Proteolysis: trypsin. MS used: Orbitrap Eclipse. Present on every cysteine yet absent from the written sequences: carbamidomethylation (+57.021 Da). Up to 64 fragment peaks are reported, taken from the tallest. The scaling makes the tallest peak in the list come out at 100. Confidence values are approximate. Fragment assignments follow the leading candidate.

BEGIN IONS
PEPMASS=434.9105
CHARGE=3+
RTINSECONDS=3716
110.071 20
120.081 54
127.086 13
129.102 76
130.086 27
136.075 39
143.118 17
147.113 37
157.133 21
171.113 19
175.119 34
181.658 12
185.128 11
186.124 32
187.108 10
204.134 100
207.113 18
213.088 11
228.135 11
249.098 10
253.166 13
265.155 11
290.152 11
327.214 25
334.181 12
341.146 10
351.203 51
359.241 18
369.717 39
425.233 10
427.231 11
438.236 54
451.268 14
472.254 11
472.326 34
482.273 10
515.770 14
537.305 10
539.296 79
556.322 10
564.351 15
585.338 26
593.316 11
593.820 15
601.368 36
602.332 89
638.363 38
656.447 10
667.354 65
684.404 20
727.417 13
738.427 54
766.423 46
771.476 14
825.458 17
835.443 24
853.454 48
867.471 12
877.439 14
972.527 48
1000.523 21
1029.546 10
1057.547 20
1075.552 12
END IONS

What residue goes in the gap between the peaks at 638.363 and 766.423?
gap=128.060; residue=glutamine (Q); residue mass=128.059

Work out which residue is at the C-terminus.
Lysine, i.e. K.

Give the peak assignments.
147.113 = y1 | 204.134 = y2 | 351.203 = y3 | 438.236 = y4 | 537.305 = y5 | 877.439 = y8 | 602.332 = y11^2 | 638.363 = b6 | 766.423 = b7 | 130.086 = y1-NH3 | 186.124 = y2-H2O | 187.108 = y2-NH3 | 593.820 = y11-NH3^2 | 253.166 = b5-H2O^2 | 129.102 = a2 | 738.427 = a7 | 327.214 = int. GLR | 341.146 = int. PDQ | 482.273 = int. LRPD | 120.081 = imm(F)

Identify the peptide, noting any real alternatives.
VGLRPDQVSFGK, 99%

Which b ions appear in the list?
b6 and b7.